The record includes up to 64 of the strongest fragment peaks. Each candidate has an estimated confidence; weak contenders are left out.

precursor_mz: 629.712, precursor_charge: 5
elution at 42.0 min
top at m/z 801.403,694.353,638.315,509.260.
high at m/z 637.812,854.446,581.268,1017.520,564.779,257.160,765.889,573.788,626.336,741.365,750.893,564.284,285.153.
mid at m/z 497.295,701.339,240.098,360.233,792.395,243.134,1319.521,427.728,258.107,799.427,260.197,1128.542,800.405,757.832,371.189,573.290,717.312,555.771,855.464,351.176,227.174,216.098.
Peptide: VITNYNSAHDTNSNLLIEQYLDEHGKR (confidence 90%)
Explained intensity: 64%
Bonds covered: 11 of 26
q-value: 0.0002
Ion assignments: [(360.233, "y3+ +GKR"), (497.295, "y4+ +H"), (626.336, "y5+ +E"), (741.365, "y6+ +D"), (371.189, "y6++"), (854.446, "y7+ +L"), (427.728, "y7++"), (1017.520, "y8+ +Y"), (509.260, "y8++"), (573.290, "y9++ +Q"), (637.812, "y10++ +E"), (694.353, "y11++ +I"), (750.893, "y12++ +L"), (792.395, "b7+"), (1128.542, "y9-NH3+"), (564.284, "y9-H2O++"), (564.779, "y9-NH3++"), (855.464, "y14-H2O++"), (757.832, "b14-NH3++"), (216.098, "internal TN"), (227.174, "internal LL"), (240.098, "internal EQ-H2O"), (243.134, "internal IE"), (258.107, "internal EQ"), (638.315, "y10++ isotope")]

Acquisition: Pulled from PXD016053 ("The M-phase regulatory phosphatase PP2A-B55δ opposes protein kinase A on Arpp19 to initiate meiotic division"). Organism of origin: Xenopus laevis. Enzymatic digestion was performed using trypsin. The instrument used was Q Exactive Plus.